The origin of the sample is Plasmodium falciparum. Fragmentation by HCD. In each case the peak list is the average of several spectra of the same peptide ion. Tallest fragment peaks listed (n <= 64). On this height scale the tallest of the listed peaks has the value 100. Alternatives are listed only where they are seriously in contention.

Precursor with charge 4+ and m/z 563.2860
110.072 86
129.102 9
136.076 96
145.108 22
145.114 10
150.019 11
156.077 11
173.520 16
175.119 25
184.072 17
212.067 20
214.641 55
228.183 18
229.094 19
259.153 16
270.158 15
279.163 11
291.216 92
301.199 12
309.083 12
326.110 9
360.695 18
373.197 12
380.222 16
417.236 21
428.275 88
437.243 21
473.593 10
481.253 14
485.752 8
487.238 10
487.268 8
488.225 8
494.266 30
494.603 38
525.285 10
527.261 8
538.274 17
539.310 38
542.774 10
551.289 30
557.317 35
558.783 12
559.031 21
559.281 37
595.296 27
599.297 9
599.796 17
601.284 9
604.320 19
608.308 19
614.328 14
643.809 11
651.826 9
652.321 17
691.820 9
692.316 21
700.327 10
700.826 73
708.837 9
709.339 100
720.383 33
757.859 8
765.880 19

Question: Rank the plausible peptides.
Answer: (itraq4)-NK(itraq4)NNNNNNSDLYEHK(itraq4)
How sure: 0.99

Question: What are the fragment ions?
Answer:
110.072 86 imm. H
129.102 9 none
136.076 96 imm. Y
145.108 22 tag ion
145.114 10 none
150.019 11 none
156.077 11 none
173.520 16 none
175.119 25 none
184.072 17 none
212.067 20 none
214.641 55 y2++
228.183 18 none
229.094 19 int. NN
259.153 16 b1
270.158 15 y3-H2O++
279.163 11 y3++
291.216 92 y1
301.199 12 none
309.083 12 none
326.110 9 none
360.695 18 y4++
373.197 12 none
380.222 16 b4++
417.236 21 y5++
428.275 88 y2
437.243 21 b5++
473.593 10 none
481.253 14 none
485.752 8 b6-NH3++
487.238 10 none
487.268 8 none
488.225 8 none
494.266 30 b6++
494.603 38 none
525.285 10 none
527.261 8 none
538.274 17 none
539.310 38 y3-H2O
542.774 10 b7-NH3++
551.289 30 b7++
557.317 35 y3
558.783 12 precursor-H2O++++
559.031 21 precursor-NH3++++
559.281 37 precursor-NH3++++ M+1
595.296 27 none
599.297 9 none
599.796 17 b8-NH3++
601.284 9 none
604.320 19 none
608.308 19 b8++
614.328 14 none
643.809 11 none
651.826 9 b9++
652.321 17 none
691.820 9 none
692.316 21 none
700.327 10 b10-H2O++
700.826 73 b10-NH3++
708.837 9 none
709.339 100 b10++
720.383 33 y4
757.859 8 none
765.880 19 b11++

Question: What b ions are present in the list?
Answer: b1, b4, b5, b6, b7, b8, b9, b10 and b11.

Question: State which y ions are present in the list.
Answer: y1, y2, y3, y4 and y5.

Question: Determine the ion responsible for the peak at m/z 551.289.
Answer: Peak m/z 551.289 -> b7++: the first 7 residues (NKNNNNN), charge 2+.